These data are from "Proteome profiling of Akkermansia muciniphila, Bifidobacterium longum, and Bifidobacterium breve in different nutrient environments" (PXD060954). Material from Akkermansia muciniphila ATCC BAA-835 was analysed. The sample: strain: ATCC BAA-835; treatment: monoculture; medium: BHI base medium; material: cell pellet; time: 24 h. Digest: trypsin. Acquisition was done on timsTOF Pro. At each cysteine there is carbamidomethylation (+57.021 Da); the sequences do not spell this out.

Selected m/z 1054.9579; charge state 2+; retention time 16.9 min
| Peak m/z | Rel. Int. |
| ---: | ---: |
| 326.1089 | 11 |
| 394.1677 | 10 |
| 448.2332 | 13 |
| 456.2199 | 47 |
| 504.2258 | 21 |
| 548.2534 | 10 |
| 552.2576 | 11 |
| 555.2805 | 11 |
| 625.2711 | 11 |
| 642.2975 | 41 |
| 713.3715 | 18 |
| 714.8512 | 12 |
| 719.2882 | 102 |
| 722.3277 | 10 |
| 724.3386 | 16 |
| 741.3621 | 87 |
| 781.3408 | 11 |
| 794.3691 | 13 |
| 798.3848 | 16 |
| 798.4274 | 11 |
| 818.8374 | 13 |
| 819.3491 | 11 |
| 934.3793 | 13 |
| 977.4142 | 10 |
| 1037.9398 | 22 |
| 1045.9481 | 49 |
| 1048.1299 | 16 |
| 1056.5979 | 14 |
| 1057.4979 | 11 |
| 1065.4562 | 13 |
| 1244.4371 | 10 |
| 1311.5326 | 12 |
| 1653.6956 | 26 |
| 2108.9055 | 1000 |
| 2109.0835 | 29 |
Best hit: GNGNIWVGGM[Oxidation]GIW[Dioxidation]DDQDAR
How sure: 0.35
Close rivals: another sequence or form 0.65
Precursor neutral mass: 2107.901 Da
Peaks accounted for:
y6	719.29
y11	1311.53
y14	1653.70
b5	456.22
b6	642.30
b7	741.36
b8	798.38
y14-NH3(2+)	818.84
b4-NH3	326.11
b6-NH3	625.27
b7-NH3	724.34
a7	713.37
precursor-H2O(2+)	1045.95
precursor	2108.91